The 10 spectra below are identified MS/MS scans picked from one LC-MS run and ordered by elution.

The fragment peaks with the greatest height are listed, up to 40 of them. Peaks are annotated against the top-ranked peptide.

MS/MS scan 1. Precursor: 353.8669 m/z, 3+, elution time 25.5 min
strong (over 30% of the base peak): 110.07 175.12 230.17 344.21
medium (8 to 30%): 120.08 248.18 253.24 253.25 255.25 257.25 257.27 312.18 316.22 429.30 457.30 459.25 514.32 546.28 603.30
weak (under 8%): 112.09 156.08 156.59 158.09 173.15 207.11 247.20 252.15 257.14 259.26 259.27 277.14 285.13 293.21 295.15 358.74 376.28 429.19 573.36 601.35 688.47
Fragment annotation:
m/z 175.12: y1 +R
m/z 312.18: y2 +H
m/z 156.59: y2++
m/z 459.25: y3 +F
m/z 546.28: y4 +S
m/z 603.30: y5 +G
m/z 344.21: b1 +(+229.16)-N
m/z 457.30: b2 +L
m/z 514.32: b3 +G
m/z 601.35: b4 +S
m/z 158.09: y1-NH3
m/z 295.15: y2-NH3
m/z 316.22: a1
m/z 429.30: a2
m/z 573.36: a4
m/z 257.14: internal-FH-CO
m/z 285.13: internal-FH
m/z 429.19: internal-GSFH
m/z 110.07: Imm-H
m/z 112.09: Imm-R-NH3
m/z 120.08: Imm-F
m/z 230.17: intact tag
Rank 1: (+229.16)-NLGSFHR - confident, 99%
Formula: C44[13C]4H75N14[15N]O12
Error: -3.3 ppm
Taxon: Pisum sativum
Precursor neutral mass: 1058.579 Da
Order not fixed by the main ion series: none

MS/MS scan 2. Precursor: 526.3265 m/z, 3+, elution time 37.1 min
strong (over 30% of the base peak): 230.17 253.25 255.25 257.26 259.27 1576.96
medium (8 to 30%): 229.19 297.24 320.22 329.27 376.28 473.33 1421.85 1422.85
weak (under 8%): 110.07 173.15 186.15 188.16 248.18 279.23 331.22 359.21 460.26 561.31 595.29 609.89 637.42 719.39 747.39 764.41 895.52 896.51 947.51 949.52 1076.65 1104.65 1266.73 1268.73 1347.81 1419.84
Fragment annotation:
m/z 376.28: y1 +K(+229.16)
m/z 473.33: y2 +P
m/z 609.89: y6++
m/z 359.21: b1 +(+229.16)-E
m/z 460.26: b2 +T
m/z 561.31: b3 +T
m/z 747.39: b4 +W
m/z 1104.65: b5 +K(+229.16)
m/z 331.22: a1
m/z 719.39: a4
m/z 1076.65: a5
m/z 1576.96: precursor
m/z 230.17: intact tag
Rank 1: (+229.16)-ETTWK(+229.16)PK(+229.16) - probable, 90%
Formula: C65[13C]12H124N13[15N]3O18
Error: -1.0 ppm
Precursor neutral mass: 1575.958 Da
Order not fixed by the main ion series: none

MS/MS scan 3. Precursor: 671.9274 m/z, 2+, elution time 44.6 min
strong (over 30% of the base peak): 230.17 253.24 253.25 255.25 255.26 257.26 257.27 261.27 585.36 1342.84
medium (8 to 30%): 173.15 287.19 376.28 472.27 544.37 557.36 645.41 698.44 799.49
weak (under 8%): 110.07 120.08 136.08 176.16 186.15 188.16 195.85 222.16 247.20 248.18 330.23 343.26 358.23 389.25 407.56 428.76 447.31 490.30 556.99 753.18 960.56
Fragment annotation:
m/z 376.28: y1 +K(+229.16)
m/z 447.31: y2 +A
m/z 544.37: y3 +P
m/z 645.41: y4 +T
m/z 287.19: b1 +(+229.16)-G
m/z 358.23: b2 +A
m/z 472.27: b4 +GG
m/z 585.36: b5 +L
m/z 698.44: b6 +I
m/z 799.49: b7 +T
m/z 330.23: a2
m/z 557.36: a5
m/z 1342.84: precursor
m/z 230.17: intact tag
Rank 1: (+229.16)-GAGGLITPAK(+229.16) - confident, 99%
Formula: C55[13C]8H109N13[15N]2O16
Error: +1.2 ppm
Precursor neutral mass: 1341.840 Da
Order not fixed by the main ion series: none

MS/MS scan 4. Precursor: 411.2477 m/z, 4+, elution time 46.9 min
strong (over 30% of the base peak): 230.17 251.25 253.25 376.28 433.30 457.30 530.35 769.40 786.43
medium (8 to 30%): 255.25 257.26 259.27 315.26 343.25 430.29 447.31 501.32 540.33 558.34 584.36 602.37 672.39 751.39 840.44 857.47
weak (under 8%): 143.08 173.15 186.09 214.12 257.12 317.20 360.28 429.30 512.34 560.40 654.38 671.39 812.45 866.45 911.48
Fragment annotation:
m/z 376.28: y1 +K(+229.16)
m/z 433.30: y2 +G
m/z 530.35: y3 +P
m/z 343.25: b1 +(+229.16)-L
m/z 457.30: b2 +N
m/z 558.34: b3 +T
m/z 672.39: b4 +N
m/z 786.43: b5 +N
m/z 857.47: b6 +A
m/z 512.34: y3-H2O
m/z 540.33: b3-H2O
m/z 654.38: b4-H2O
m/z 769.40: b5-NH3
m/z 840.44: b6-NH3
m/z 911.48: b7-NH3
m/z 315.26: a1
m/z 429.30: a2
m/z 143.08: internal-AA
m/z 186.09: internal-NA
m/z 214.12: internal-AAA
m/z 257.12: internal-NAA
m/z 230.17: intact tag
Rank 1: (+229.16)-LNTNNAAALPGK(+229.16) - confident, 99%
Formula: C66[13C]8H126N18[15N]2O21
Error: +0.1 ppm
Precursor neutral mass: 1640.962 Da
Order not fixed by the main ion series: A7-L9

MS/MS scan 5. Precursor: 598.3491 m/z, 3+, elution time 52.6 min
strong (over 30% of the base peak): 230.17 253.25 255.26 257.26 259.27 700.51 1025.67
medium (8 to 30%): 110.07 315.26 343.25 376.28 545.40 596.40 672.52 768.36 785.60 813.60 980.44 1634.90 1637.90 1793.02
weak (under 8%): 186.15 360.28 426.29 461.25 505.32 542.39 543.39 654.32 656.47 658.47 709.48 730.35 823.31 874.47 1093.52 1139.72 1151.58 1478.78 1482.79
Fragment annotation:
m/z 376.28: y1 +K[+229.1629]
m/z 505.32: y2 +E
m/z 654.32: y3 +C[+45.9877]
m/z 768.36: y4 +N
m/z 980.44: y6 +PD
m/z 1093.52: y7 +L
m/z 343.25: b1 +[+229.1629]-L
m/z 700.51: b2 +K[+229.1629]
m/z 813.60: b3 +L
m/z 1025.67: b5 +PD
m/z 1139.72: b6 +N
m/z 315.26: a1
m/z 672.52: a2
m/z 785.60: a3
m/z 1793.02: precursor
m/z 230.17: intact tag
Rank 1: [+229.1629]-LK[+229.1629]LPDNC[+45.9877]EK[+229.1629] - probable, 90%
Precursor neutral mass: 1792.025 Da

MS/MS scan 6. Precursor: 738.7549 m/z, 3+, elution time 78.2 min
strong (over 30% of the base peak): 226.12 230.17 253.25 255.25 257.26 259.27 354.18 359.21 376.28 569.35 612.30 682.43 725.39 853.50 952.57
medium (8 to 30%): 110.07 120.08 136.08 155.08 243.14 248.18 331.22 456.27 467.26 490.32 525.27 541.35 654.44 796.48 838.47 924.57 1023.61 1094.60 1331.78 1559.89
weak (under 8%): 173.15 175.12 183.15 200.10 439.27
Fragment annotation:
m/z 376.28: y1 +K[+229.1629]
m/z 525.27: y2 +C[+45.9877]
m/z 612.30: y3 +S
m/z 725.39: y4 +I
m/z 838.47: y5 +L
m/z 1094.60: y8 +GAQ
m/z 359.21: b1 +[+229.1629]-E
m/z 456.27: b2 +P
m/z 569.35: b3 +L
m/z 682.43: b4 +L
m/z 796.48: b5 +N
m/z 853.50: b6 +G
m/z 952.57: b7 +V
m/z 1023.61: b8 +A
m/z 331.22: a1
m/z 541.35: a3
m/z 654.44: a4
m/z 924.57: a7
m/z 155.08: internal-PG
m/z 200.10: internal-AQ
m/z 226.12: internal-APG
m/z 354.18: internal-PGAQ
m/z 467.26: internal-PGAQL
m/z 230.17: intact tag
Rank 1: [+229.1629]-EPLLNGVAPGAQLISC[+45.9877]K[+229.1629] - probable, 90%
Precursor neutral mass: 2213.243 Da

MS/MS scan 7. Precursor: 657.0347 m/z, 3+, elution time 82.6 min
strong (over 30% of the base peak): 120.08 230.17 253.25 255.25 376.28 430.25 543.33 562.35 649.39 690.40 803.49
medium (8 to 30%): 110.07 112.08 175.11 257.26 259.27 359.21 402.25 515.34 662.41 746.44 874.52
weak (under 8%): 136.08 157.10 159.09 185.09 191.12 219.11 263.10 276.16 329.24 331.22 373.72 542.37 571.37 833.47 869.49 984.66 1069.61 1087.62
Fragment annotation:
m/z 376.28: y1 +K(+229.16)
m/z 562.35: y2 +W
m/z 649.39: y3 +S
m/z 746.44: y4 +P
m/z 373.72: y4++
m/z 833.47: y5 +S
m/z 359.21: b1 +(+229.16)-E
m/z 430.25: b2 +A
m/z 543.33: b3 +I
m/z 690.40: b4 +F
m/z 803.49: b5 +L
m/z 874.52: b6 +A
m/z 331.22: a1
m/z 402.25: a2
m/z 515.34: a3
m/z 662.41: a4
m/z 157.10: internal-SP-CO
m/z 185.09: internal-SP
m/z 191.12: internal-AF-CO
m/z 219.11: internal-AF
m/z 263.10: internal-FD
m/z 120.08: Imm-F
m/z 159.09: Imm-W
m/z 230.17: intact tag
Rank 1: (+229.16)-EAIFLAFDSPSWK(+229.16) - confident, 99%
Formula: C89[13C]8H143N17[15N]2O24
Error: +3.1 ppm
Taxon: Pisum sativum
Precursor neutral mass: 1968.082 Da
Order not fixed by the main ion series: F7-D8

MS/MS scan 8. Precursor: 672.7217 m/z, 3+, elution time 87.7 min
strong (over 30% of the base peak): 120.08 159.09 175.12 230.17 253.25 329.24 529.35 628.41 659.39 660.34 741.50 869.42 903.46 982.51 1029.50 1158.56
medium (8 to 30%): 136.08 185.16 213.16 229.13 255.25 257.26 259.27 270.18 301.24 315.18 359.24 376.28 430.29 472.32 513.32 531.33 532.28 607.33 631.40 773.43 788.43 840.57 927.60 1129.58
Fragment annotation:
m/z 175.12: y1 +R
m/z 359.24: y3 +IA
m/z 472.32: y4 +I
m/z 529.35: y5 +G
m/z 628.41: y6 +V
m/z 741.50: y7 +L
m/z 840.57: y8 +V
m/z 927.60: y9 +S
m/z 329.24: b1 +(+229.16)-V
m/z 430.29: b2 +T
m/z 531.33: b3 +T
m/z 659.39: b4 +Q
m/z 788.43: b5 +E
m/z 903.46: b6 +D
m/z 229.13: y2-NH3
m/z 513.32: b3-H2O
m/z 1158.56: b8-H2O
m/z 301.24: a1
m/z 631.40: a4
m/z 185.16: internal-VL-CO
m/z 213.16: internal-VL
m/z 270.18: internal-LVG
m/z 159.09: Imm-W
m/z 230.17: intact tag
Rank 1: (+229.16)-VTTQEDWSVLVGIIAR - probable, 90%
Formula: C88[13C]4H151N22[15N]O27
Error: +8.8 ppm
Taxon: Pisum sativum
Precursor neutral mass: 2015.143 Da
Order not fixed by the main ion series: I14-A15

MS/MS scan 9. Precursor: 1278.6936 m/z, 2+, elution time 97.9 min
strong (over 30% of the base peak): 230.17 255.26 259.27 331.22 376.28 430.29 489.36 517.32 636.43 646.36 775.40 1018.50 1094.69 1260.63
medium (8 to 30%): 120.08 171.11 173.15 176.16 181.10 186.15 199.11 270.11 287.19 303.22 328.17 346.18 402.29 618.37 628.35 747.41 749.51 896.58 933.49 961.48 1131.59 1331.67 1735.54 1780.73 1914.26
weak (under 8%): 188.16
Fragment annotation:
m/z 376.28: y1 +K(+229.16)
m/z 489.36: y2 +L
m/z 636.43: y3 +F
m/z 749.51: y4 +L
m/z 896.58: y5 +F
m/z 1094.69: y7 +PT
m/z 331.22: b1 +(+229.16)-T
m/z 430.29: b2 +V
m/z 517.32: b3 +S
m/z 646.36: b4 +E
m/z 775.40: b5 +E
m/z 961.48: b6 +W
m/z 1018.50: b7 +G
m/z 1131.59: b8 +I
m/z 1260.63: b9 +E
m/z 1331.67: b10 +A
m/z 628.35: b4-H2O
m/z 303.22: a1
m/z 402.29: a2
m/z 618.37: a4
m/z 747.41: a5
m/z 933.49: a6
m/z 171.11: internal-GI
m/z 181.10: internal-PT-H2O
m/z 199.11: internal-PT
m/z 328.17: internal-PTF-H2O
m/z 346.18: internal-PTF
m/z 120.08: Imm-F
m/z 230.17: intact tag
Rank 1: (+229.16)-TVSEEWGIEAMPTFLFLK(+229.16) - confident, 99%
Formula: C115[13C]8H188N22[15N]2O32S
Error: -1.0 ppm
Taxon: Pisum sativum
Precursor neutral mass: 2555.373 Da
Order not fixed by the main ion series: P12-T13

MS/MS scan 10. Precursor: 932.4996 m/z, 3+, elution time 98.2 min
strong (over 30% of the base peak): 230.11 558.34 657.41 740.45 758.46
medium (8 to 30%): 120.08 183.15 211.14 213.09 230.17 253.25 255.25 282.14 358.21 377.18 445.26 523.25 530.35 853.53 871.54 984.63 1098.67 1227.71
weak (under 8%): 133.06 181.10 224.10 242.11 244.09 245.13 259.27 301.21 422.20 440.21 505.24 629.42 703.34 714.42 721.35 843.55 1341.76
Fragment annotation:
m/z 133.06: y1 +N
m/z 230.11: y2 +P
m/z 377.18: y3 +F
m/z 301.21: b1 +(+229.16)-A
m/z 445.26: b3 +GS
m/z 558.34: b4 +L
m/z 657.41: b5 +V
m/z 758.46: b6 +T
m/z 871.54: b7 +I
m/z 984.63: b8 +L
m/z 1098.67: b9 +N
m/z 1227.71: b10 +E
m/z 1341.76: b11 +N
m/z 213.09: y2-NH3
m/z 740.45: b6-H2O
m/z 853.53: b7-H2O
m/z 530.35: a4
m/z 629.42: a5
m/z 843.55: a7
m/z 183.15: internal-PI-CO
m/z 211.14: internal-PI
m/z 224.10: internal-SPG-H2O
m/z 242.11: internal-SPG
m/z 244.09: internal-NE
m/z 245.13: internal-FP
m/z 282.14: internal-PPS
m/z 358.21: internal-PIF
m/z 440.21: internal-PGSPT
m/z 523.25: internal-PPSPGS
m/z 120.08: Imm-F
m/z 230.17: intact tag
Rank 1: (+229.16)-AGSLVTILNENPPSPGSPTPIFFPN - confident, 99%
Formula: C126[13C]4H200N29[15N]O38
Error: +0.9 ppm
Taxon: Pisum sativum
Precursor neutral mass: 2794.477 Da
Order not fixed by the main ion series: G2-S3, P12-F22

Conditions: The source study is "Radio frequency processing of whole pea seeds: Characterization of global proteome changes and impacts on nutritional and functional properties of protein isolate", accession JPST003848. organism=Lathyrus oleraceus subsp. oleraceus. Conditions of this sample: material: seed protein isolate. Proteolysis: trypsin. MS/MS acquired on Q Exactive.